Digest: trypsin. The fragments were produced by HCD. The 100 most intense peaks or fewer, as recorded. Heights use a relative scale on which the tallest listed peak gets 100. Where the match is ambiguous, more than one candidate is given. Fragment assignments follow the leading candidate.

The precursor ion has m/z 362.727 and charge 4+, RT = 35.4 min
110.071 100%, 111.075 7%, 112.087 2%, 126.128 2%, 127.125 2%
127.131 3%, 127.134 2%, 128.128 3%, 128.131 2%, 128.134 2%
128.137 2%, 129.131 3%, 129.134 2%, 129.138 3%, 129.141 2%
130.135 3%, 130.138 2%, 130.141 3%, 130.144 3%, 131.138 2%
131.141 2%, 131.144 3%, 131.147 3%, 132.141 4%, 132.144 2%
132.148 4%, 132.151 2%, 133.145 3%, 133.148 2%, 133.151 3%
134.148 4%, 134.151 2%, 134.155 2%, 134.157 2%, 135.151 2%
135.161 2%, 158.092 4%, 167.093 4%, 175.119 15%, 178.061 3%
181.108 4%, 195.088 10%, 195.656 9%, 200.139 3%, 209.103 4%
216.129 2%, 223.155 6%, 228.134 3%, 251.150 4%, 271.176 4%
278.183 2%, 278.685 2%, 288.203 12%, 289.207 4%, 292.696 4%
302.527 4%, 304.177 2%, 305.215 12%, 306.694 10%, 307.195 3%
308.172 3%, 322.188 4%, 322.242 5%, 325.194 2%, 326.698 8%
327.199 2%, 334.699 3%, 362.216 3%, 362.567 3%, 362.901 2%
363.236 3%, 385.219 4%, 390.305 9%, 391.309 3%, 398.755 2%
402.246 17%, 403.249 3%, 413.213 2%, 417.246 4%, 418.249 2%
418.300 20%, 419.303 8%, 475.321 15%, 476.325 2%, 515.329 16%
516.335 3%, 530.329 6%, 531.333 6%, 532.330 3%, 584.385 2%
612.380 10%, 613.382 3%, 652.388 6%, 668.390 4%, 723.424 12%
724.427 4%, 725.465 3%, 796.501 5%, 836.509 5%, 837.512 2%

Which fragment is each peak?
110.07 is imm(H) | 418.30 is b1 | 402.25 is y3 | 515.33 is y4 | 175.12 is y1 | 475.32 is b2 | 288.20 is y2 | 305.22 is cleaved tag | 723.42 is y6 | 195.09 is int GH | 612.38 is b3 | 306.69 is b3^2 | 390.31 is a1 | 326.70 is y5^2 | 419.30 is b1 M+1 | 111.08 is imm(H) M+1 | 652.39 is y5 | 223.16 is int HI-CO | 836.51 is y7 | 796.50 is b5 | 167.09 is int GH-CO | 181.11 is int AH-CO | 385.22 is y3-NH3 | 251.15 is int HI | 158.09 is y1-NH3 | 271.18 is y2-NH3 | 209.10 is int AH | 289.21 is y2 M+1 | 132.14 is tag reporter | 724.43 is y6 M+1 | 322.19 is int HIA | 132.15 is tag reporter | 134.15 is tag reporter | 516.34 is y4 M+1 | 130.14 is tag reporter | 308.17 is int GHI | 133.15 is tag reporter | 391.31 is a1 M+1 | 133.15 is tag reporter | 725.47 is b4 | 130.14 is tag reporter | 131.14 is tag reporter | 200.14 is int LN-CO | 131.15 is tag reporter | 129.14 is tag reporter | 129.13 is tag reporter | 228.13 is int LN | 127.13 is tag reporter | 613.38 is b3 M+1 | 130.14 is tag reporter | 128.13 is tag reporter | 403.25 is y3 M+1 | 307.20 is b3^2 M+1 | 398.76 is b5^2 | 126.13 is tag reporter | 327.20 is y5^2 M+1 | 128.14 is tag reporter | 134.16 is tag reporter | 837.51 is y7 M+1 | 131.14 is tag reporter | 127.13 is tag reporter | 476.33 is b2 M+1 | 133.15 is tag reporter | 135.15 is tag reporter | 128.13 is tag reporter | 134.15 is tag reporter | 584.39 is a3 | 135.16 is tag reporter | 128.13 is tag reporter | 129.14 is tag reporter | 132.15 is tag reporter | 325.19 is y8^3 | 127.13 is tag reporter | 134.16 is tag reporter | 129.13 is tag reporter | 132.14 is tag reporter | 112.09 is imm(R-NH3) | 131.14 is tag reporter | 130.14 is tag reporter

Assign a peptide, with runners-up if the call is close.
[TMTpro]-IGHIAHLNLR
Est. probability: 99%

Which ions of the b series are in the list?
b1, b2, b3, b4 and b5.

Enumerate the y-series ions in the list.
y1, y2, y3, y4, y5, y6, y7 and y8.

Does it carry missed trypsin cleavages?
Missed cleavages: none.